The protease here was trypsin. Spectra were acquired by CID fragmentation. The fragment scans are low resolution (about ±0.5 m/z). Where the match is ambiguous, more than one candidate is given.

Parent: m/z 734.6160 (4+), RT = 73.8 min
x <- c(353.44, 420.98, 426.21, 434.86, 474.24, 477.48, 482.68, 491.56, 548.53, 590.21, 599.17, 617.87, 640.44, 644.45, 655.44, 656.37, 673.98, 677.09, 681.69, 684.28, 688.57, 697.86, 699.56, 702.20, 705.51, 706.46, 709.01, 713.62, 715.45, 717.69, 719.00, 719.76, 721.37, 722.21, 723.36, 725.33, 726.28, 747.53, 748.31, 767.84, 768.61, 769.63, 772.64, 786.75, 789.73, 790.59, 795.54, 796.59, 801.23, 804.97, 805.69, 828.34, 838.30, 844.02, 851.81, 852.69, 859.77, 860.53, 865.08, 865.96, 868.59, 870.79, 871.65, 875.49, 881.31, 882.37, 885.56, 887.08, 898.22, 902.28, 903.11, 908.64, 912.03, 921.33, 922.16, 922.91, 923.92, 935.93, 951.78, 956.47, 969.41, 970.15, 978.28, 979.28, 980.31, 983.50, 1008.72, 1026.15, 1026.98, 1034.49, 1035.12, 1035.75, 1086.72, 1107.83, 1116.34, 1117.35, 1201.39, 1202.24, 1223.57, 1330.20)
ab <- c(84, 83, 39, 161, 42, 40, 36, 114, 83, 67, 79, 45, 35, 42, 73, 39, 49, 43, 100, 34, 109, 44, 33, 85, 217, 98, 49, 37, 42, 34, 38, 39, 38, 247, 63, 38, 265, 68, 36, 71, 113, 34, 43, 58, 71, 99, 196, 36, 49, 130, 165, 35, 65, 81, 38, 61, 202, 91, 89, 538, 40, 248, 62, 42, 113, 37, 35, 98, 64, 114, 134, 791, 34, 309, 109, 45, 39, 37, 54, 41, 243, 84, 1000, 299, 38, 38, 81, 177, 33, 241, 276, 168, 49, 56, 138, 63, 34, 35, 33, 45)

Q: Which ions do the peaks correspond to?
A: y(16)^2 (978.28); y(7) (921.33); y(14)^2 (870.79); b(12)^2 (722.21); y(8) or y(17)^2 (1034.49); b(6) (705.51); b(13)^2 (795.54); b(7)^2 (434.86); y(18)^2 (1116.34); y(13)^2 (804.97); b(8)^2 (491.56); y(7)+i (922.16); b(22)^3 (887.08); b(6)+i (706.46); b(6)^2 (353.44); b(9)^2 (548.53)

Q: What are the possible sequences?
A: NVKPEHYLNTMDFLQAIRETQEKM
How sure: 0.99

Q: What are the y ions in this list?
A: y7, y13, y14, y16 and y18.

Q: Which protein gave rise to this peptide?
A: Isocitrate dehydrogenase [NADP] (Q5QGY7), residues 426 to 449 (other genes whose proteins hold it: 10).

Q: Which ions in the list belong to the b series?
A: b6, b7, b8, b9, b12, b13 and b22.